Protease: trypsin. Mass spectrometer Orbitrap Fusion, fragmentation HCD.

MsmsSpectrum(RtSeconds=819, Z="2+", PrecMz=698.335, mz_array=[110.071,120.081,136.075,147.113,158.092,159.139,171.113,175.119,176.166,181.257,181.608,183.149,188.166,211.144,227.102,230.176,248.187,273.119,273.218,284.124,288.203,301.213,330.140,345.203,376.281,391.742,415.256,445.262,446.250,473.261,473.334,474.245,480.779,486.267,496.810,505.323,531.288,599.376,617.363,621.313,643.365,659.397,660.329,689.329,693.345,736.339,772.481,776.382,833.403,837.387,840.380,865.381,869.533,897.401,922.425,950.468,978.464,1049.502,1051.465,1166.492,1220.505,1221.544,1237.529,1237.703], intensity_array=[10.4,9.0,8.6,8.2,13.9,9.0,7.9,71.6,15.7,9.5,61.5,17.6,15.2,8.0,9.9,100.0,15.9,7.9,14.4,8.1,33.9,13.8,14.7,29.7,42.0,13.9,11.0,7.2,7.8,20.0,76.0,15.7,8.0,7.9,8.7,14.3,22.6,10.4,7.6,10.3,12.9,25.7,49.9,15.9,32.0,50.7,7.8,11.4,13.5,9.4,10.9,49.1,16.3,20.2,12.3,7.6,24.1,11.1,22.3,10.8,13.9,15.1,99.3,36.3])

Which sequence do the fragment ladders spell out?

Precursor m/z 698.335, charge 2+, neutral mass 1394.655 Da.

From a start of water plus a proton (19.018), the y ions read from the C-terminal end:
y1 175.119: +156.101 = R
y ion 531.288: +356.169 = a gap of unknown composition
y ion 660.329: +129.041 = E
y ion 922.425: +262.096 = a mass that would fit D + F, or M + M
y ion 1051.465: +129.040 = E
From the final y ion to the full peptide (MH+): 344.20 = D with the terminal +229.16

b series | from N-terminus | start H+ (1.007):
b1 345.203: +344.196 = D with the terminal +229.16
b2 474.245: +129.042 = E
b3 621.313: +147.068 = F
b4 736.339: +115.026 = D
b5 865.381: +129.042 = E
b6 978.464: +113.083 = L/I
b7 1049.502: +71.038 = A
b9 1221.544: +172.042 = a mass that would fit D + G
Gap between the last b ion and the whole peptide (MH+, less water): 156.11 = R

Result: (tmt)-DEFDELA[172.042]R, incomplete where a mass is shown. Each L may be isoleucine.

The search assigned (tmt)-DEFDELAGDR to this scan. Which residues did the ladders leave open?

GD accounts for the 172.042 gap (calc. 172.048).
Peptide mass: 1394.652 Da (calculated).

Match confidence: 0.99
Identified fragments:
175.12  y(1)
736.34  b(4)
660.33  y(6)
865.38  b(5)
345.20  b(1)
978.46  b(6)
531.29  y(5)
1051.47  y(9)
689.33  prec-H2O^2
474.25  b(2)
1221.54  b(9)
330.14  y(3)-NH3
158.09  y(1)-NH3
922.43  y(8)
1049.50  b(7)
621.31  b(3)
837.39  a(5)
120.08  immonium F
273.12  y(2)-NH3
446.25  a(2)
950.47  a(6)